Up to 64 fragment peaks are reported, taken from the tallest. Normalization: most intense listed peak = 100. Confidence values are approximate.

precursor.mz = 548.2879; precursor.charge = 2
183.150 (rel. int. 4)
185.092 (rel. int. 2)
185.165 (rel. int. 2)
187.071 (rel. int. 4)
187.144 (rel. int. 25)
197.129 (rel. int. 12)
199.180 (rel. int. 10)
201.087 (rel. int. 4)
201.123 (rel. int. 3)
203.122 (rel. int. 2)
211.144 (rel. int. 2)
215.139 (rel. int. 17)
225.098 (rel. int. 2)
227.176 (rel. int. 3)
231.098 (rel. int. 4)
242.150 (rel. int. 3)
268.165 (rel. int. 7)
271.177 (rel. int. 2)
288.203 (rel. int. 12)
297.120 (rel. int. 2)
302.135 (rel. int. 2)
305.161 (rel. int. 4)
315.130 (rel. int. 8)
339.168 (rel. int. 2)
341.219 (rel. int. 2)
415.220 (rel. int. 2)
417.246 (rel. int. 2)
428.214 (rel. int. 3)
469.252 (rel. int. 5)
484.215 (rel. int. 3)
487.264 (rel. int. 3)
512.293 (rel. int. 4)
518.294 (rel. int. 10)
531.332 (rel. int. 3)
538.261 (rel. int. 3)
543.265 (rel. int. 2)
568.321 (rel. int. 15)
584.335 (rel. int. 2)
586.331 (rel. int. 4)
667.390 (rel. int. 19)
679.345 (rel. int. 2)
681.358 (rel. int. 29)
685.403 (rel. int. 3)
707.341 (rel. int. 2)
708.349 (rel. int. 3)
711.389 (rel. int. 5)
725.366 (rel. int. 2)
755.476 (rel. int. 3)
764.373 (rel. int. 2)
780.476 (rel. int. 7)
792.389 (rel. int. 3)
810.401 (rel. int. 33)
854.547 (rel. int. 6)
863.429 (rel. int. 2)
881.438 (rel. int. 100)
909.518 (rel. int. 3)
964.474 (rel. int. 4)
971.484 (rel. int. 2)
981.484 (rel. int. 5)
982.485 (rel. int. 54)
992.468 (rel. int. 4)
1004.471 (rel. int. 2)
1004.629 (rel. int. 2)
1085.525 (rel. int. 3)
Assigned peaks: 288.20 is y2 +LR, 417.25 is y3 +E, 518.29 is y4 +T, 681.36 is y5 +Y, 810.40 is y6 +E, 881.44 is y7 +A, 982.49 is y8 +T, 215.14 is b2 +IT, 415.22 is b4 +AE, 271.18 is y2-NH3, 792.39 is y6-H2O, 863.43 is y7-H2O, 964.47 is y8-H2O, 197.13 is b2-H2O, 268.17 is b3-H2O, 187.14 is a2, 201.09 is int. AE, 231.10 is int. TE, 302.14 is int. TAE
Sequence: ITAEYTELR
Assignment confidence: 99%
Chemical formula: C48H78N12O17 | Theoretical neutral mass: 1094.5608 Da | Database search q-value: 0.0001 | Protein: DNA mismatch repair protein MSH3 (MSH3, P25336) | Precursor neutral mass: 1094.561 Da | Order not shown by the fragments: L8-R9

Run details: Organism of origin: Saccharomyces cerevisiae. The sample: material: affinity pull-down eluate. Peptides were produced with trypsin as the protease. The instrument in this experiment was Orbitrap Fusion Lumos. Fragment m/z values are singly charged equivalents where a charge could be assigned, and as recorded otherwise.